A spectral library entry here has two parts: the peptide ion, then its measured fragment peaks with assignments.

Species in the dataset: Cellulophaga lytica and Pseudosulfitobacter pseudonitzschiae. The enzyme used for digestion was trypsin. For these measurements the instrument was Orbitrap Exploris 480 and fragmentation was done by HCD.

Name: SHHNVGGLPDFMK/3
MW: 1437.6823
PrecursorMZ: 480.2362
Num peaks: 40
129.102 63 y1-H2O
136.076 43
147.113 24 y1
157.133 37
169.134 25
185.129 43
197.128 21
201.124 30
204.134 21
215.140 31
229.119 27
243.134 42
274.141 35
288.203 40
319.154 32 y5(2+)
335.134 19
345.159 21 b7(2+)
360.155 27
425.223 21 y3
458.777 36
461.270 18
476.203 27 b4
514.300 23
523.299 19
532.272 27
540.249 16 y4
563.246 66
576.296 20
579.840 100
629.373 18
637.302 83 y5
645.359 33
675.366 43
677.902 28
689.312 37 b7
774.399 78
803.464 36
845.437 81
864.436 22 y8
916.549 25
Estimated probability: 99%

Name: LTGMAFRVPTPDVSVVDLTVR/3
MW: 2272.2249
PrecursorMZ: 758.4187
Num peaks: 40
142.123 10
152.107 7
175.119 7 y1
187.144 39 a2
213.087 18 internal PD
215.139 28 b2
254.150 20 b3-H2O
272.161 10 b3
312.155 10 internal PDV
327.202 11
381.177 8
399.187 6 internal PDVS
488.320 32 y4
600.336 16 y11(2+)
603.347 33 y5
643.831 6 b12(2+)
702.415 65 y6
727.874 6 b14-H2O(2+)
777.409 8 b7
801.483 26 y7
826.973 8 y15(2+)
860.449 8
876.480 17 b8
884.467 6 b17-H2O(2+)
888.516 60 y8
900.507 25 y16(2+)
936.024 48 y17(2+)
961.490 6
987.584 20 y9
1001.544 11 y18(2+)
1021.040 6 y19-H2O(2+)
1030.058 100 y19(2+)
1046.583 8 a10
1072.535 9
1074.577 35 b10
1080.585 31 y20(2+)
1085.577 5 y10-NH3
1102.605 9 y10
1199.664 24 y11
1286.658 12 b12
Estimated probability: 99%

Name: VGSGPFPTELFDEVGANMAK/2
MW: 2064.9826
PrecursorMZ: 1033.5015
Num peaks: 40
120.081 43 F immonium
129.102 13 a2
143.118 20
171.113 34
207.113 16
218.150 18 y2
240.135 17
258.145 18
359.208 14
387.202 24
452.251 21
517.279 25 a6
527.260 29 b6-H2O
545.271 18 b6
591.293 30 y6
610.813 28
652.368 24
690.360 13 y7
761.366 36 y14(2+)
767.394 16
819.409 14 y8
883.428 16 y16(2+)
896.442 23
934.427 22 y9
1009.521 16
1081.495 29 y10
1174.512 15
1175.544 16
1176.069 17
1194.579 22 y11
1220.615 70
1233.612 21
1290.115 15
1290.605 46
1323.620 15 y12
1334.660 16
1346.641 13
1481.725 14
1482.730 19
1521.727 100 y14
Estimated probability: 99%

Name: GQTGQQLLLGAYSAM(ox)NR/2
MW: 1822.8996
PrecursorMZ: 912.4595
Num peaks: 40
129.102 6
175.119 6 y1
186.087 15 b2
287.135 16 b3
415.193 9 internal QTGQ
455.190 7 b5-NH3
472.216 7 b5
507.235 7 y4
511.251 6
528.278 10
583.249 7 b6-NH3
594.267 21 y5
600.272 7 b6
641.364 6
668.339 6 y12-NH3(2+)
678.323 6
693.332 8 y6-CH4SO
695.346 7 b7-H2O
696.337 8 b7-NH3
713.360 11 b7
757.330 25 y6
764.374 8 y7-CH4SO
781.421 6
808.432 7 b8-H2O
809.422 11 b8-NH3
821.391 41 y8-CH4SO
826.443 9 b8
828.360 15 y7
885.390 100 y8
903.961 6
922.508 6 b9-NH3
934.476 29 y9-CH4SO
939.531 6 b9
998.473 67 y9
1047.557 23 y10-CH4SO
1111.557 50 y10
1160.644 12 y11-CH4SO
1224.640 25 y11
1288.696 9 y12-CH4SO
1352.698 15 y12
Estimated probability: 99%